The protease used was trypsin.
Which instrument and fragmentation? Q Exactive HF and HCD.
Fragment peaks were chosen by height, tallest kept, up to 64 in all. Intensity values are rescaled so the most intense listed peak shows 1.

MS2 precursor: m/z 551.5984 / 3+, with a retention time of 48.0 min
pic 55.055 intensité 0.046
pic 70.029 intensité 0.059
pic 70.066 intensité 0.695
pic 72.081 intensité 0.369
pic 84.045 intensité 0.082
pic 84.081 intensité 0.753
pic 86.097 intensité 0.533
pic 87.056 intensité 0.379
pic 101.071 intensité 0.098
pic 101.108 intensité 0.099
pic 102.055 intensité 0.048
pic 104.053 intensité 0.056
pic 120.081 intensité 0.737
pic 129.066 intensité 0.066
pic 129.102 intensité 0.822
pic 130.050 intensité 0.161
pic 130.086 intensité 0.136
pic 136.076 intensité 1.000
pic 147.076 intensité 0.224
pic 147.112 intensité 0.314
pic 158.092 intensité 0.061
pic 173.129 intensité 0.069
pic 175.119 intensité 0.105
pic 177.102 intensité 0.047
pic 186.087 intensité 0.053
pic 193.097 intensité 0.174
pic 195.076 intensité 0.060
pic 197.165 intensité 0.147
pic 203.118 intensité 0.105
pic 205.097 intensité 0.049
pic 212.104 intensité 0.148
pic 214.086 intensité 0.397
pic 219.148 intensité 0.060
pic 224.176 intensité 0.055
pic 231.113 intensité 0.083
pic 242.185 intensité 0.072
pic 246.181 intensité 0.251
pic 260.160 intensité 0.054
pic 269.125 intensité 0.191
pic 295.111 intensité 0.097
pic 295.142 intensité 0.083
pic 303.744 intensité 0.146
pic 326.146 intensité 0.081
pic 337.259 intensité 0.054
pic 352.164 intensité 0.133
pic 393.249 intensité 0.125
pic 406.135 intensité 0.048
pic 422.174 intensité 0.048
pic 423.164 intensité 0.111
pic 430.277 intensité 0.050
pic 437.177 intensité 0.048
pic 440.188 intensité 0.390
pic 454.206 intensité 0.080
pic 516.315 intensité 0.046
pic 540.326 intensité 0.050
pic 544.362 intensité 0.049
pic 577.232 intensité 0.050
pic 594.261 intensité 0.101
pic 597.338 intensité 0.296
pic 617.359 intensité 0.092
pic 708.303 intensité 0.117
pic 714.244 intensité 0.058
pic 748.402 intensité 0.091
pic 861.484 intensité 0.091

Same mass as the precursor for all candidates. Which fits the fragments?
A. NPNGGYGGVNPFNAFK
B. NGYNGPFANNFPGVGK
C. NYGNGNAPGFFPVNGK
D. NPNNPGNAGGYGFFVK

Option D. Matched b and y ions by option: 4 for A, 1 for B, 1 for C and 9 for D.

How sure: 99%
Ions assigned:
ion	m/z
Imm-P	70.07
Imm-V	72.08
Imm-K-NH3	84.08
a1	87.06
int(AG-CO)	101.07
Imm-K	101.11
Imm-F	120.08
int(AG)	129.07
y1-H2O	129.10
y1-NH3	130.09
Imm-Y	136.08
y1	147.11
int(NA-CO)	158.09
int(GF-CO)	177.10
int(NA)	186.09
b2-NH3	195.08
int(GF)	205.10
b2	212.10
y2	246.18
int(NPG)	269.13
int(FF)	295.14
b3	326.15
int(GFF)	352.16
y3	393.25
b4-H2O	422.17
b4-NH3	423.16
b4	440.19
int(PGNAGG)	454.21
b6-NH3	577.23
b6	594.26
y5	597.34
b7	708.30
Likely interfering peptide: KLLMTELVR [z=2] - y1 175.12, b2 242.19, y4 516.32, y5 617.36, y6 748.40, y7 861.48